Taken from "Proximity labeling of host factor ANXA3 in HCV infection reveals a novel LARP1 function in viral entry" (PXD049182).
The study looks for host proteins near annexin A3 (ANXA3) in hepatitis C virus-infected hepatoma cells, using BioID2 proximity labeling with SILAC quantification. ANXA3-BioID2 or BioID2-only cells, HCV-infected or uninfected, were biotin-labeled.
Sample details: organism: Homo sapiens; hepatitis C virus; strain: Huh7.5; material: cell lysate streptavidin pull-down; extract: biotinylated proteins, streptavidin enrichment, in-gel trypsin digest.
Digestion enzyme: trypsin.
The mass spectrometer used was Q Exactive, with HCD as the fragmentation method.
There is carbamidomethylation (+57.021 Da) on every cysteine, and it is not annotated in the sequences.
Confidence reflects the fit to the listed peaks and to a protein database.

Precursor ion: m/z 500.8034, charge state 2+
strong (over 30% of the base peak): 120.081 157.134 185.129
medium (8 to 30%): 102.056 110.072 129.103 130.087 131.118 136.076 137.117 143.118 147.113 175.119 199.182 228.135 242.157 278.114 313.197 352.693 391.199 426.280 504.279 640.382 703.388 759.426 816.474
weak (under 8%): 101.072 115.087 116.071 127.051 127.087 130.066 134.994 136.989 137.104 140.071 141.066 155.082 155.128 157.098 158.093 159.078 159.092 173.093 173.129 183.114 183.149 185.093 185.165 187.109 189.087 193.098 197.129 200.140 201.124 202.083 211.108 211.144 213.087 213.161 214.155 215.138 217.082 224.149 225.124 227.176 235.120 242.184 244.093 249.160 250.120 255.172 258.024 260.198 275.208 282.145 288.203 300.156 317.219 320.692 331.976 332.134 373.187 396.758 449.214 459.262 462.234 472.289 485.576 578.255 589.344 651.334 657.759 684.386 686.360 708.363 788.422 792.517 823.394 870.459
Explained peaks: imm(Y) at 136.076, y_1-H2O+ at 137.117, y_1+ at 155.128, a_2+ at 157.134, b_2+ at 185.129, y_2-H2O+ at 224.149, y_2+ at 242.157, y_3+ at 313.197, LNY internal at 391.199, y_4+ at 426.280, NYIA internal at 462.234, ILNY internal at 504.279, y_5+ at 589.344, y_6-NH3+ at 686.360, y_6+ at 703.388, y_7+ at 816.474
Peptide call: AILNYIASK(+8.01), near certain
Elemental formula: C40[13C]6H77N9[15N]2O13; Calculated mass: 999.5844 Da; Backbone bonds with an ion: 7 of 8; Measured neutral mass: 999.592 Da